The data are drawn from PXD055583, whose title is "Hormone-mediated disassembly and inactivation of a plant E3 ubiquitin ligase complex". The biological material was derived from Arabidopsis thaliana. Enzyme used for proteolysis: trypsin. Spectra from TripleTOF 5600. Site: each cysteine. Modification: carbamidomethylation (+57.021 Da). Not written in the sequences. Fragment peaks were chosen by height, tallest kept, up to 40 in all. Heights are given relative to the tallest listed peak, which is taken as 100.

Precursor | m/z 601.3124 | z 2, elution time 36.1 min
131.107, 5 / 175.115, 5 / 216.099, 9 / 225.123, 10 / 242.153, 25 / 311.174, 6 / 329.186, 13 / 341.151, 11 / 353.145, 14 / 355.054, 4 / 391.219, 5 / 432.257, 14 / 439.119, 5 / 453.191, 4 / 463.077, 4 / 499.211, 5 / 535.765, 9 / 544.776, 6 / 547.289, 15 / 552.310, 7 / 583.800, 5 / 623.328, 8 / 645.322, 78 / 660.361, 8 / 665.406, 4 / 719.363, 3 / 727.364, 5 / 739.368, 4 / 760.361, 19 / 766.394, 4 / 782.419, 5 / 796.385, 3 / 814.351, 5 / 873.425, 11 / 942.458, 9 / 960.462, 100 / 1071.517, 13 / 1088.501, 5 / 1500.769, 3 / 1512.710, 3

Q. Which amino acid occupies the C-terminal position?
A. Residue: lysine (K).

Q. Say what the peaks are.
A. 645.322 y6, 760.361 y7 +D, 873.425 y8 +L, 960.462 y9 +S, 1088.501 y10 +Q, 242.153 b2 +IQ, 329.186 b3 +S, 942.458 y9-18, 535.765 y10-18^2, 225.123 b2-17, 311.174 b3-18, 216.099 internal-QS

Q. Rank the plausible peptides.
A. IQSLDPENASK, 0.99

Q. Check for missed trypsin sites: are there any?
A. No.